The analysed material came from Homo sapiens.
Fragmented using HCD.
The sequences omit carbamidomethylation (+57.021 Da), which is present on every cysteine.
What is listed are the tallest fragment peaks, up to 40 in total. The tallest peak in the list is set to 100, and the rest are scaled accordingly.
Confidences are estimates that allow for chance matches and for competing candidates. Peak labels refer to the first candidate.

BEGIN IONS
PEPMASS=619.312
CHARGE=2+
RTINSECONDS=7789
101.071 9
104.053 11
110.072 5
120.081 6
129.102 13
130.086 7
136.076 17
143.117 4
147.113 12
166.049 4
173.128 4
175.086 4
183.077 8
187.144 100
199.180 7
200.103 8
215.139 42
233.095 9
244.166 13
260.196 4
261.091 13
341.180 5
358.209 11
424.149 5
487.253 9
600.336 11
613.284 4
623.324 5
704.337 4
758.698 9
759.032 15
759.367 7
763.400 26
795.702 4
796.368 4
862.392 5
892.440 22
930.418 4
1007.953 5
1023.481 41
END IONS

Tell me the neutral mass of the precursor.
Applying (m/z − 1.00728) × 2 yields 1236.609 Da.

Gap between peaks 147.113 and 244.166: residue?
The spacing of 97.053 matches proline (P), whose residue mass is 97.053.

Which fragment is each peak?
y1 +K (147.113), y2 +P (244.166), y3 +N (358.209), y4 +E (487.253), y5 +L (600.336), y6 +Y (763.400), y7 +E (892.440), y8 +M (1023.481), b2 +TL (215.139), y1-H2O (129.102), y1-NH3 (130.086), y3-NH3 (341.180), a2 (187.144), internal ME-CO (233.095), internal ME (261.091), immonium M (104.053), immonium Y (136.076)

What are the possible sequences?
1) TLMEYLENPK (confidence 99%)

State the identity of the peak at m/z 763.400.
The peak at m/z 763.400 belongs to y6, i.e. the last 6 residues (YLENPK), charge 1+.